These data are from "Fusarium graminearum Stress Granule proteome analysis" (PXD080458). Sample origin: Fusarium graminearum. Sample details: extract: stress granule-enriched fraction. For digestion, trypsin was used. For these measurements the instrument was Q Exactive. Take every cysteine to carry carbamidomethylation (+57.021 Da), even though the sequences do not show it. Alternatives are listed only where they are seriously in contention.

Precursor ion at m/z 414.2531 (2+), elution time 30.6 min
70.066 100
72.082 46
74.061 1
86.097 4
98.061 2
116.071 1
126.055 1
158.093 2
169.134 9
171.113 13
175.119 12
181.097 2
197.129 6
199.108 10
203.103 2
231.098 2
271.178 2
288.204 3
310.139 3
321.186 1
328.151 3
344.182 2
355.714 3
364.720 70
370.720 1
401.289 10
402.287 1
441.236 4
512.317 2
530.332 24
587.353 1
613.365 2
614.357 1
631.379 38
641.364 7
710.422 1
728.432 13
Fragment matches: y1 (175.119); y2 (288.204); y3 (401.289); y4 (530.332); y5 (631.379); y6 (728.432); y6²⁺ (364.720); b2 (197.129); y1-NH3 (158.093); y2-NH3 (271.178); y4-H2O (512.317); y5-H2O (613.365); y5-NH3 (614.357); y6-H2O (710.422); y6-H2O²⁺ (355.714); a2 (169.134); internal PT-CO (171.113); internal PT-H2O (181.097); internal PT (199.108); internal TE-CO (203.103); internal TE (231.098); internal PTE-H2O (310.139); internal PTE (328.151); internal TEL (344.182); internal PTEL (441.236); immonium P (70.066); immonium V (72.082); immonium T (74.061); immonium L/I (86.097)
Possible sequences:
#1 VPTELIR (confidence 0.99)
Monoisotopic mass: 826.4913 Da; Matched intensity: 96%; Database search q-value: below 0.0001; Neutral mass: 826.492 Da; Residues whose order the peaks leave open: none